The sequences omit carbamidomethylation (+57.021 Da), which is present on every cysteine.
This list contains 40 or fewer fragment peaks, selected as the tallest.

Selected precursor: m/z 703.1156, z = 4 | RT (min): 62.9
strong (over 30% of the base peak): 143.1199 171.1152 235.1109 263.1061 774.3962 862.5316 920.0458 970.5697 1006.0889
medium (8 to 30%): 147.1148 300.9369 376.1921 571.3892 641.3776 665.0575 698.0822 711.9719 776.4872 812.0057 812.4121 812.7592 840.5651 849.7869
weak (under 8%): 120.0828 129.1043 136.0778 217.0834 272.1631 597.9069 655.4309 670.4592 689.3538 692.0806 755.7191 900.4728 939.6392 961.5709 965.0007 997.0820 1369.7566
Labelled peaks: 147.1148 -> y1 +K, 900.4728 -> y15++, 965.0007 -> y16++ +E, 689.3538 -> y17+++ +H, 774.3962 -> y20+++ +GPT, 849.7869 -> y22+++ +LL, 263.1061 -> b2 +DF, 376.1921 -> b3 +L, 129.1043 -> y1-H2O, 235.1109 -> a2, 120.0828 -> Imm-F, 136.0778 -> Imm-Y
Interpretation: DFLLGPTHEEAFTTLIRDEINSYK
Conf.: probable, 90%
Runners-up: none found
Modified residues: none
Calculated mass: 2808.3970 Da
Backbone bonds with an ion: 7 of 23
Measured neutral mass: 2808.433 Da
Order not shown by the fragments: D1-F2, G5-T7, E10-Y23

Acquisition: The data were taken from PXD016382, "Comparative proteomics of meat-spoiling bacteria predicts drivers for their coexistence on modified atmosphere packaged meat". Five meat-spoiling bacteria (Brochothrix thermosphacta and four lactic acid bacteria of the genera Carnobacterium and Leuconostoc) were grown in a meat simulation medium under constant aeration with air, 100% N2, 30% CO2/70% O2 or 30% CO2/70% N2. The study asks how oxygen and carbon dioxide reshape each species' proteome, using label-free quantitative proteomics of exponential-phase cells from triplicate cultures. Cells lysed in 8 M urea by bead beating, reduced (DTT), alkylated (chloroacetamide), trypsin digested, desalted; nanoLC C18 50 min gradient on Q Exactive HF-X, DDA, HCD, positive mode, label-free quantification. Sample details: material: bacterial cells; medium: meat simulation medium; time: exponential growth phase. Enzyme: trypsin. The instrument in this experiment was Q Exactive HF-X; ions were fragmented by HCD.